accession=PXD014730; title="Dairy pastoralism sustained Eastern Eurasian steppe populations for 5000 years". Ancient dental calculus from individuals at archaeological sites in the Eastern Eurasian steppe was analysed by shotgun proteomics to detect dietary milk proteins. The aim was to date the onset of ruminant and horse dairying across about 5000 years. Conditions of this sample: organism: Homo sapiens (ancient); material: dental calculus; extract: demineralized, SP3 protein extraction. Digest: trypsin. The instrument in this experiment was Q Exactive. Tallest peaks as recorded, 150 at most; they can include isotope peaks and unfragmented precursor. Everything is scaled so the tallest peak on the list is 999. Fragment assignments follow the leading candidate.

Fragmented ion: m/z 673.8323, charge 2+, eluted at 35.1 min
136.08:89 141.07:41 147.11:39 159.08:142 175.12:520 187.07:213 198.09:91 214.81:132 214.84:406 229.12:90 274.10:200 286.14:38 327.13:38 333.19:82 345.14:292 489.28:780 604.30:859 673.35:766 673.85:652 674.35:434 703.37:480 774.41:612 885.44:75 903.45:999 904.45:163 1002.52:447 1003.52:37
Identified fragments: 141.07: b(2)-H2O; 159.08: b(2); 175.12: y(1); 187.07: int. GE; 198.09: b(3)-H2O; 229.12: int. EV; 274.10: int. SGE; 286.14: int. GEV; 327.13: b(4)-H2O; 333.19: y(3); 345.14: b(4); 489.28: y(5); 604.30: y(6); 703.37: y(7); 774.41: y(8); 885.44: y(9)-H2O; 903.45: y(9); 904.45: y(9) M+1; 1002.52: y(10); 1003.52: y(10) M+1
Best candidate: ASGEVEAVDGVTGR
Match confidence: 99%
PTMs: none | Formula: C54H91N17O23 | Calculated mass: 1345.6474 Da | Explained intensity: 71%